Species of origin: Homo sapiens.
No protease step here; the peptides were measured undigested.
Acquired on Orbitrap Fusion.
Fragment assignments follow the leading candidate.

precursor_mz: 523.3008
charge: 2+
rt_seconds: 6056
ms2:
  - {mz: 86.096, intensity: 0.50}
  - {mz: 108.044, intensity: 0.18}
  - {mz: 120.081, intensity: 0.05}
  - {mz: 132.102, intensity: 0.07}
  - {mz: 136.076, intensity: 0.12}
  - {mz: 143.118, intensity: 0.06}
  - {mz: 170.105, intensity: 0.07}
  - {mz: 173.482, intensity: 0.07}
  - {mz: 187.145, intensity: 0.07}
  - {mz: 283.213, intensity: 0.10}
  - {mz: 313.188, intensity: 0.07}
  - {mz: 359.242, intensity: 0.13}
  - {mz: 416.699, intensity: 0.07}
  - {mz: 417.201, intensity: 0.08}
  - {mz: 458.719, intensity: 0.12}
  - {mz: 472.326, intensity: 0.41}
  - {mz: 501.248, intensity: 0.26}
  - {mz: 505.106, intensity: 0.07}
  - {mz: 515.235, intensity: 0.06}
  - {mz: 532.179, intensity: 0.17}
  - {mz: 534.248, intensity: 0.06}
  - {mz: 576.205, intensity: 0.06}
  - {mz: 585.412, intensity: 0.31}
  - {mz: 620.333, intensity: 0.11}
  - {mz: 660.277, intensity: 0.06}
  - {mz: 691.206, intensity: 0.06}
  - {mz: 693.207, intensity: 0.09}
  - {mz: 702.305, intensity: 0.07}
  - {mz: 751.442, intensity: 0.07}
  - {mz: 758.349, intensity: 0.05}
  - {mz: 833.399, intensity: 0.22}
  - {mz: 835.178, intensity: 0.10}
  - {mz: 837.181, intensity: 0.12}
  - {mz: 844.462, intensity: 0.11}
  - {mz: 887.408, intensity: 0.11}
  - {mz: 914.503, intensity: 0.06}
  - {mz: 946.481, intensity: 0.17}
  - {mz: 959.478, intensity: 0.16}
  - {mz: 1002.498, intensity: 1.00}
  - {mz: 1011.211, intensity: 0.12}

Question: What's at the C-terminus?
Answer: L/I, leucine or isoleucine.

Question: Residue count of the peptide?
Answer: A total of 9 residues.

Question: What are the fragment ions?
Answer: y1 +L at 132.102, y5 at 620.333, b3 +ALQ at 313.188, b7 at 751.442, b8 +Y at 914.503, imm L/I at 86.096, imm Y at 136.076

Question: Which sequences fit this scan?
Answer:
- ALQIPEVYL (confidence 95%)

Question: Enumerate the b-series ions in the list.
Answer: b3, b7 and b8.